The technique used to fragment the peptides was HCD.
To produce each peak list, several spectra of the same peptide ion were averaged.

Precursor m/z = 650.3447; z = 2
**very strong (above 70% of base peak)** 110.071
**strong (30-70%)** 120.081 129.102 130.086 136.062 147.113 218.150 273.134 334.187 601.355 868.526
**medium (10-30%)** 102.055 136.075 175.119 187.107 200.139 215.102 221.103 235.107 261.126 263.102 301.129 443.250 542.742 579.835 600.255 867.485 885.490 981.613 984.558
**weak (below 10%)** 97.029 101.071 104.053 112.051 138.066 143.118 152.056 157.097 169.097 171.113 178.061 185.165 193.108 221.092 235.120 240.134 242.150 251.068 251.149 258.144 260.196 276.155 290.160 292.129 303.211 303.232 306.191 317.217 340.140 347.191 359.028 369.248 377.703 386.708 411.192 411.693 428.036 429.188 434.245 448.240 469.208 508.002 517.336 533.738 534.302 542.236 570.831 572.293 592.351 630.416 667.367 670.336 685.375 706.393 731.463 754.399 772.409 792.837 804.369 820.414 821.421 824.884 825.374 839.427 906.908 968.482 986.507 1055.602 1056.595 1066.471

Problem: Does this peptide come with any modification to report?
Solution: Yes. To be listed: phosphorylation on H4.

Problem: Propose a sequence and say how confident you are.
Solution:
1. THLH[Phospho]TLSLVAK - 95%

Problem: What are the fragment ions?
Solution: 110.071 [immonium H], 147.113 [y1], 129.102 [y1-H2O], 601.355 [parent-H3PO4^2], 334.187 [b3-H2O], 130.086 [y1-NH3], 218.150 [y2], 221.103 [b2-H2O], 200.139 [y2-H2O], 731.463 [y7], 317.217 [y3], 630.416 [y6], 517.336 [y5]

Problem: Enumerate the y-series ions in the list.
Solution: y1, y2, y3, y5, y6 and y7.

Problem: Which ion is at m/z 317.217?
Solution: m/z 317.217 = y3; the last 3 residues (VAK), charge 1+.